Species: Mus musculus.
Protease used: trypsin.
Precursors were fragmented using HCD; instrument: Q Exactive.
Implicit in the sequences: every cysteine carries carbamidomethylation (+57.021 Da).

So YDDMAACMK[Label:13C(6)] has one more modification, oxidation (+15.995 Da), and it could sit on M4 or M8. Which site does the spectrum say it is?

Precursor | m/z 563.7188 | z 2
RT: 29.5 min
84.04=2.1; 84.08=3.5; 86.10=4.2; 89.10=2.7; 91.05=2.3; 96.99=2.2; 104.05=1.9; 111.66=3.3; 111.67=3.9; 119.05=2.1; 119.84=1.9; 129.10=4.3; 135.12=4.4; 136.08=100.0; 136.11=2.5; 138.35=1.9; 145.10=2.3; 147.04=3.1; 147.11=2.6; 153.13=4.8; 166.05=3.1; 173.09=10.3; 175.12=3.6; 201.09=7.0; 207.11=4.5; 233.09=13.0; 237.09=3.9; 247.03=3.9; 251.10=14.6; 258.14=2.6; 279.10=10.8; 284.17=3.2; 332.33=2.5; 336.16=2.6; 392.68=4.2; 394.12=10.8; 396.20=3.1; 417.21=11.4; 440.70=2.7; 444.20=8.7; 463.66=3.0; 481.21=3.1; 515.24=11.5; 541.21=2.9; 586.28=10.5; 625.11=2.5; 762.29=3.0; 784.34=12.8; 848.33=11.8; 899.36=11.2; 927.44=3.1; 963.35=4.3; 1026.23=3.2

Agreement with y3+ at 444.20, y4+ at 515.24 and y5+ at 586.28 is found for M4 but not for M8. site: M4 | peptide: YDDM[Oxidation]AACMK[Label:13C(6)].

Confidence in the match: 99%
Peak assignments:
104.05 → Imm-M
135.12 → y1-H2O+
136.08 → Imm-Y
136.11 → y1-NH3+
153.13 → y1+
251.10 → a2+
279.10 → b2+
284.17 → y2+
394.12 → b3+
444.20 → y3+
515.24 → y4+
586.28 → y5+
784.34 → y7-CH4SO+
848.33 → y7+
899.36 → y8-CH4SO+
963.35 → y8+